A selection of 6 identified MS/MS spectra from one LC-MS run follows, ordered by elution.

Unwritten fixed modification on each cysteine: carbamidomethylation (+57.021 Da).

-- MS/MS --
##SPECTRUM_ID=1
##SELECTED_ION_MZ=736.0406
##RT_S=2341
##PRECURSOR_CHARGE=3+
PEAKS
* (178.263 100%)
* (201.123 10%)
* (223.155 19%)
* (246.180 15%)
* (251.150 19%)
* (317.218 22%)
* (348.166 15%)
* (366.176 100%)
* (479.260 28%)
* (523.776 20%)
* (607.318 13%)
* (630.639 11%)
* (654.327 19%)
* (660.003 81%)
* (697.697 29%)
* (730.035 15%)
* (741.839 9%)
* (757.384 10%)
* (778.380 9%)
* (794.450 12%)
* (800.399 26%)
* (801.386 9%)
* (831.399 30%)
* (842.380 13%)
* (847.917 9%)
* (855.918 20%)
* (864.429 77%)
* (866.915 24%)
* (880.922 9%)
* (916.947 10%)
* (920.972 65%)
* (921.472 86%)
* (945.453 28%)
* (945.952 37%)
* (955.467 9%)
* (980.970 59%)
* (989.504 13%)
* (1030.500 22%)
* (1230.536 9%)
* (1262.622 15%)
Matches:
- DLHIQSHISETRDEVEAVK	very strong, 99%
Modifications: none
Protein match: Guanine deaminase (GDA, A0A8I5MZX5)
Residues: 327-345
Order taken from the database: S6-I8, S9-E10, T11-V15
Fragment matches: 366.176 -> b3+, 921.472 -> y16++ iso1, 660.003 -> y17+++, 864.429 -> y15++, 920.972 -> y16++, 980.970 -> b17++, 945.952 -> b16++ iso1, 697.697 -> y18+++, 945.453 -> b16++, 479.260 -> b4+, 800.399 -> y14++, 1030.500 -> b18++, 317.218 -> y3+, 523.776 -> y9++, 855.918 -> y15-NH3++, 223.155 -> LH-CO internal, 251.150 -> LH internal, 246.180 -> y2+, 1262.622 -> y11+, 730.035 -> p-H2O+++, 348.166 -> b3-H2O+, 989.504 -> y17++, 607.318 -> b5+, 201.123 -> a2+, 880.922 -> b15++

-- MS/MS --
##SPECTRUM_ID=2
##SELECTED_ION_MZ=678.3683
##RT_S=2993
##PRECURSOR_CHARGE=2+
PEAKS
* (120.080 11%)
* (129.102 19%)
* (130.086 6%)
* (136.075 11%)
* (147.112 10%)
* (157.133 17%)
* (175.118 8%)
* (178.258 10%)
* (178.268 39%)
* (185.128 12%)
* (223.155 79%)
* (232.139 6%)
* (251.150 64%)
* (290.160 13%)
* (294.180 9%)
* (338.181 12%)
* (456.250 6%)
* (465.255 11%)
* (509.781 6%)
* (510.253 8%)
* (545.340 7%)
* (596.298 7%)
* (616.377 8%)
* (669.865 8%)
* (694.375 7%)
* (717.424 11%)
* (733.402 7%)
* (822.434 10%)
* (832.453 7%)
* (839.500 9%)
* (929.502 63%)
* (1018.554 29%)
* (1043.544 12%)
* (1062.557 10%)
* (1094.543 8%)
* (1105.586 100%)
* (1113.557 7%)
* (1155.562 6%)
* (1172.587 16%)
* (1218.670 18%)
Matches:
- HISPVQALSEFK	very strong, 99%
Modifications: none
Protein match: Catenin alpha-2 (CTNNA2, A0A2I3M703)
Residues: 937-948
Order taken from the database: P4-V5, S9-E10
Fragment matches: 1105.586 -> y10+, 223.155 -> a2+, 251.150 -> b2+, 1018.554 -> y9+, 129.102 -> y1-H2O+, 1218.670 -> y11+, 157.133 -> AL-CO internal, 185.128 -> AL internal, 338.181 -> b3+, 120.080 -> immonium F, 822.434 -> y7+, 1062.557 -> b10+, 147.112 -> y1+, 294.180 -> y2+, 510.253 -> y4+, 694.375 -> y6+, 733.402 -> b7+, 130.086 -> y1-NH3+, 509.781 -> y9++

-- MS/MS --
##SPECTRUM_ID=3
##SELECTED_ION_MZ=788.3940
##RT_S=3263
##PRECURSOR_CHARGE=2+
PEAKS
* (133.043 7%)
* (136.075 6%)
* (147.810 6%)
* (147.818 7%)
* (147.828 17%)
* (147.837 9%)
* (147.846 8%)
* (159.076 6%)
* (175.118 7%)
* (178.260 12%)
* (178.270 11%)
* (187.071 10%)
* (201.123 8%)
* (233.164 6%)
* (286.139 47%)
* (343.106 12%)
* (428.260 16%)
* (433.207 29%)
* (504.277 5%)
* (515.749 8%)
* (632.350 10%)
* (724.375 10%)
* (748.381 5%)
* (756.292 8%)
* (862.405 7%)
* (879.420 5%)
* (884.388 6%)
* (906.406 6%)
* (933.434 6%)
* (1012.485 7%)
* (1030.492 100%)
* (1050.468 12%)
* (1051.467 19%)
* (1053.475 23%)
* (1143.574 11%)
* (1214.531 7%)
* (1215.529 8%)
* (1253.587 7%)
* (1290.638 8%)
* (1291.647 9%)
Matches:
- DAVFIPAGWDNDKK	very strong, 99%
Modifications: none
Protein match: Dynein light intermediate chain (DYNC1LI1, A0A2I3LR59)
Residues: 319-332
Order taken from the database: D1-A2, G8-D10, N11-K14
Fragment matches: 1030.492 -> y9+, 286.139 -> b3+, 433.207 -> b4+, 1143.574 -> y10+, 187.071 -> b2+, 1291.647 -> y11+ iso1, 1290.638 -> y11+, 515.749 -> y9++, 1012.485 -> y9-H2O+, 862.405 -> y7+, 159.076 -> a2+, 933.434 -> y8+, 504.277 -> y4+

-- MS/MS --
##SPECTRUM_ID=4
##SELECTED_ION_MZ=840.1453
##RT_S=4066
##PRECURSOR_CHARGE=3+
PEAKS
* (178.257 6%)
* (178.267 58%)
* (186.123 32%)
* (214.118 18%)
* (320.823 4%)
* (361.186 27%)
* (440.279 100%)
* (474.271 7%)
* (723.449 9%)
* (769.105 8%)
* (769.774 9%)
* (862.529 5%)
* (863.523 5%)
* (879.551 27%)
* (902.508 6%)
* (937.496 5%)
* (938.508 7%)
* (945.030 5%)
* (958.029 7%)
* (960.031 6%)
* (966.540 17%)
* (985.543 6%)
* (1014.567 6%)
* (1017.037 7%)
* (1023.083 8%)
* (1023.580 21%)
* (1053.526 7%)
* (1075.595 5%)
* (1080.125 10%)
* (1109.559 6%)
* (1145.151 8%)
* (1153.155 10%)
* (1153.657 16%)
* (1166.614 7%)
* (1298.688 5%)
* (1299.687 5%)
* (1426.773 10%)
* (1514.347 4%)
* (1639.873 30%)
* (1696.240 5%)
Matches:
- NVFIIGATNRPDIIDPAILRPGR	strong, 90%
Modifications: none
Protein match: Transitional endoplasmic reticulum ATPase (VCP, A0A096P194)
Residues: 616-638
Order taken from the database: N1-V2, G6-A7, T8-D12, I13-D15, P16-R23
Fragment matches: 440.279 -> y8++, 186.123 -> a2+, 1639.873 -> b15+, 879.551 -> y8+, 361.186 -> b3+, 214.118 -> b2+, 966.540 -> y18++, 1153.657 -> y21++ iso1, 1153.155 -> y21++, 1023.083 -> y19++, 769.105 -> y21+++, 474.271 -> b4+, 958.029 -> y18-NH3++, 1014.567 -> y19-NH3++, 902.508 -> y16++, 1299.687 -> b12+ iso1, 1298.688 -> b12+, 862.529 -> y8-NH3+

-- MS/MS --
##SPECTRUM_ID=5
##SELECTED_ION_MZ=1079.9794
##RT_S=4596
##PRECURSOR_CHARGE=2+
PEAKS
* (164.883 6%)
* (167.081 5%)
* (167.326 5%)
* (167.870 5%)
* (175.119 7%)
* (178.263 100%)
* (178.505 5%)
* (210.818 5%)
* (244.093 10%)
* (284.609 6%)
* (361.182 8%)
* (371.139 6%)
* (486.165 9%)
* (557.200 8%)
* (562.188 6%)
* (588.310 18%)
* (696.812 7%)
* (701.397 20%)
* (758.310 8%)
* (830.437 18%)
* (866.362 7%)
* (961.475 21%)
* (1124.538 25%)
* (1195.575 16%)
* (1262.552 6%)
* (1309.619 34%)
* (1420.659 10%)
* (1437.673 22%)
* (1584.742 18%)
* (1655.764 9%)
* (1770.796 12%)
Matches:
- EMQDAFQNAYMELGGLGER	very strong, 99%
Modifications: none
Protein match: Sodium/potassium-transporting ATPase subunit alpha (ATP1A2, A0A096ML67)
Residues: 530-548
Order taken from the database: E1-Q3, D4-A5, G14-L16, G17-E18
Fragment matches: 1309.619 -> y12+, 1124.538 -> y10+, 1437.673 -> y13+, 961.475 -> y9+, 701.397 -> y7+, 1584.742 -> y14+, 588.310 -> y6+, 830.437 -> y8+, 1195.575 -> y11+, 1770.796 -> y16+, 1420.659 -> y13-NH3+, 244.093 -> QD internal, 486.165 -> b4-H2O+, 557.200 -> b5-H2O+, 361.182 -> y3+, 175.119 -> y1+, 371.139 -> b3-H2O+

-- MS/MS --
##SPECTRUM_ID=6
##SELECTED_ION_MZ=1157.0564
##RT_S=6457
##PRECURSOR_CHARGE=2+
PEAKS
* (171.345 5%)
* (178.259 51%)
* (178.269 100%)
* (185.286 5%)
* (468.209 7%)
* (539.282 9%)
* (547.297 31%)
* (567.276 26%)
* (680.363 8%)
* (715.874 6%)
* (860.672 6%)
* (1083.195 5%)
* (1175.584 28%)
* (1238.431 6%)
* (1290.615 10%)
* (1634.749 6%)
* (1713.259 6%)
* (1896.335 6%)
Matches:
- [-17.0265]-QLENVLDDLDPESAMLPAGFR	strong, 90%
Modifications: cyclisation to pyroglutamate on the N-terminus
Order taken from the database: Q1-N4, D7-L9, P11-L16, P17-R21
Fragment matches: 547.297 -> y5+, 1175.584 -> y11+, 567.276 -> b5+, 1290.615 -> y12+, 539.282 -> a5+, 680.363 -> b6+, 468.209 -> b4+

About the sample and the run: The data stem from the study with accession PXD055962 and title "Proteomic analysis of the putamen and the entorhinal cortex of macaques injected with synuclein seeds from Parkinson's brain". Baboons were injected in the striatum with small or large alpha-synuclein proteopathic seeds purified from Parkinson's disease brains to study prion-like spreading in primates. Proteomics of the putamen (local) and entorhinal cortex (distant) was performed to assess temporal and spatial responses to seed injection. Recorded for this sample: organism: Papio (baboon). The proteins were cleaved with trypsin. Spectra were recorded on Orbitrap Fusion Lumos using HCD fragmentation.